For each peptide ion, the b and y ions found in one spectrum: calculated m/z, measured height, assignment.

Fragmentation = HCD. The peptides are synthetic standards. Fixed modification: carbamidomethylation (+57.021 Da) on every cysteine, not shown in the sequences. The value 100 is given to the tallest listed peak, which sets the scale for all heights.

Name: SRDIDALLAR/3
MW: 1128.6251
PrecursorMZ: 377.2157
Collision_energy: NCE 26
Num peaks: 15
175.119 19 y1
180.124 5 y3(2+)
236.666 3 y4(2+)
244.140 2 b2
246.156 35 y2
294.143 3 b5(2+)
329.661 2 b6(2+)
359.167 8 b3
359.240 100 y3
472.251 10 b4
472.324 26 y4
543.361 13 y5
587.278 60 b5
658.315 70 b6
771.400 15 b7

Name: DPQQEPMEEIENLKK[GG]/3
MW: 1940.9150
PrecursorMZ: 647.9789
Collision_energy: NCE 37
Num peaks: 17
213.087 11 b2
261.156 31 y1
341.146 16 b3
389.251 59 y2
469.204 35 b4
502.335 23 y3
598.247 100 b5
616.378 31 y4
672.845 2 y10(2+)
695.299 20 b6
745.420 38 y5
826.340 21 b7
858.504 13 y6
955.383 16 b8
987.547 8 y7
1084.425 13 b9
1116.589 4 y8

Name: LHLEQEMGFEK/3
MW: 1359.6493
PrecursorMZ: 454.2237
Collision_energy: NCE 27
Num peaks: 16
147.113 15 y1
212.116 2 y3(2+)
240.626 2 y4(2+)
251.150 32 b2
276.155 16 y2
306.147 3 y5(2+)
311.171 5 b5(2+)
364.234 23 b3
375.693 2 b6(2+)
423.224 10 y3
480.245 100 y4
493.277 24 b4
611.286 53 y5
621.336 25 b5
740.328 15 y6
750.378 39 b6

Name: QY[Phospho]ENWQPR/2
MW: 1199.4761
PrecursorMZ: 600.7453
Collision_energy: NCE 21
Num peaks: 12
175.119 5 y1
272.172 100 y2
372.096 12 b2
400.230 55 y3
501.138 7 b3
586.310 22 y4
615.181 4 b4
700.353 16 y5
801.260 9 b5
829.395 19 y6
929.319 11 b6
1072.425 5 y7

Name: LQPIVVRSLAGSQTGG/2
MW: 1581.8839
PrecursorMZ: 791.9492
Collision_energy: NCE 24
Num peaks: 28
234.108 10 y3
242.150 58 b2
339.203 2 b3
362.167 6 y4
449.199 3 y5
452.287 3 b4
506.221 12 y6
551.355 4 b5
577.258 11 y7
650.424 2 b6
671.378 100 y14(2+)
675.399 3 b13(2+)
725.922 6 b14(2+)
735.407 2 y15(2+)
754.433 2 b15(2+)
777.374 3 y9
806.525 4 b7
893.557 3 b8
933.475 6 y10
1006.641 11 b9
1032.543 9 y11
1077.678 15 b10
1131.612 10 y12
1134.699 3 b11
1221.731 5 b12
1244.696 2 y13
1341.749 66 y14
1349.790 4 b13

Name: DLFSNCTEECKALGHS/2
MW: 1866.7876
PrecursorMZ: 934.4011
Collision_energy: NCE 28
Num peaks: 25
229.118 57 b2
243.109 40 y2
300.130 60 y3
376.187 39 b3
413.214 26 y4
463.219 11 b4
484.251 28 y5
577.262 4 b5
612.346 15 y6
646.274 13 y11(2+)
703.295 30 y12(2+)
737.292 13 b6
746.811 77 y13(2+)
772.377 31 y7
820.346 100 y14(2+)
876.888 20 y15(2+)
881.880 36 b15(2+)
901.420 34 y8
1030.462 28 y9
1096.425 6 b9
1131.510 42 y10
1291.541 21 y11
1405.583 15 y12
1455.588 5 b12
1492.615 11 y13

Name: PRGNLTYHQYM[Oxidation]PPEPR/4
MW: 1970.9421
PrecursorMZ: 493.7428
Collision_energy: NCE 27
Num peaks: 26
175.119 3 y1
249.637 2 y4(2+)
254.161 1 b2
269.658 2 b5(2+)
272.172 26 y2
298.164 27 y5(2+)
311.183 2 b3
320.182 5 b6(2+)
356.518 14 b9(3+)
401.214 5 y3
410.872 12 b10(3+)
425.226 5 b4
459.884 11 b11(3+)
470.243 5 b8(2+)
498.267 41 y4
534.273 47 b9(2+)
538.310 5 b5
585.772 2 y9(2+)
595.320 81 y5
615.804 100 b10(2+)
667.303 5 y10(2+)
689.322 47 b11(2+)
717.827 4 y11(2+)
802.421 3 b7
905.419 1 y7
939.480 2 b8

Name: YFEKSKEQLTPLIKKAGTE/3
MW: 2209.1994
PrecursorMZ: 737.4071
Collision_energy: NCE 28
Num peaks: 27
148.060 6 y1
311.139 36 b2
430.266 3 y8(2+)
440.182 9 b3
478.792 100 y9(2+)
505.262 18 y5
520.756 3 b8(2+)
529.316 12 y10(2+)
577.298 9 b9(2+)
627.822 30 b10(2+)
633.357 24 y6
655.309 3 b5
676.348 6 b11(2+)
714.409 6 y13(2+)
732.890 9 b12(2+)
746.441 21 y7
778.456 6 y14(2+)
821.972 21 y15(2+)
859.525 9 y8
886.020 15 y16(2+)
950.541 27 y17(2+)
956.578 100 y9
1024.075 3 y18(2+)
1040.505 3 b8
1057.625 15 y10
1153.589 6 b9
1254.636 18 b10

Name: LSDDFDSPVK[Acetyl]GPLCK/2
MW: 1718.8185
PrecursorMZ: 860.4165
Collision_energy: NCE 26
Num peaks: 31
147.113 6 y1
201.123 11 b2
307.143 20 y2
316.150 7 b3
420.228 2 y3
431.177 23 b4
470.768 7 y8(2+)
514.284 3 y9(2+)
517.280 23 y4
574.302 90 y5
578.246 11 b5
645.332 2 y11(2+)
693.273 17 b6
744.407 49 y6
760.359 2 y13(2+)
780.305 11 b7
803.875 3 y14(2+)
843.476 7 y7
877.357 2 b8
940.528 100 y8
976.426 7 b9
1027.560 62 y9
1142.587 57 y10
1146.531 9 b10
1203.553 4 b11
1289.656 18 y11
1404.683 7 y12
1413.690 2 b13
1519.710 7 y13
1573.720 1 b14
1606.742 3 y14